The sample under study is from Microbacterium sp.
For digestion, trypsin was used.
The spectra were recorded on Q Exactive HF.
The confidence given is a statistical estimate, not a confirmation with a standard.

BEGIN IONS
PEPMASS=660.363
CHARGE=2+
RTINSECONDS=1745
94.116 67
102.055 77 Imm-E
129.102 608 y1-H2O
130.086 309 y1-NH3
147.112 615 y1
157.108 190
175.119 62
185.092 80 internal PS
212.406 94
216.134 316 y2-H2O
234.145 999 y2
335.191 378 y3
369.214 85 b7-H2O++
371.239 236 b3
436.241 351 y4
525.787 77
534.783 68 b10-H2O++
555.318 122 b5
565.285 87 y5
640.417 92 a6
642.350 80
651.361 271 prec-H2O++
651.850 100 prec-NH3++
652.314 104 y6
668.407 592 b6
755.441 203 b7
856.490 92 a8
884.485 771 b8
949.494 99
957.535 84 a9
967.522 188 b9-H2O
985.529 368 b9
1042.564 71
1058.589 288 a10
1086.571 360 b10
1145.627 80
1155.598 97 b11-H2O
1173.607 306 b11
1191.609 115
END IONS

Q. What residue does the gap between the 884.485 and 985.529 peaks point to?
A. Peak-to-peak difference 101.044; matches threonine (T), residue mass 101.048.

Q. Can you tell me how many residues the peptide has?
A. A total of 12 residues.

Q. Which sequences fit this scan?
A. RLTPSISETTSK 0.99

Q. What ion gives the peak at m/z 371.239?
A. m/z 371.239 = b3; the first 3 residues (RLT), charge 1+.

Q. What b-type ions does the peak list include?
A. b3, b5, b6, b7, b8, b9, b10 and b11.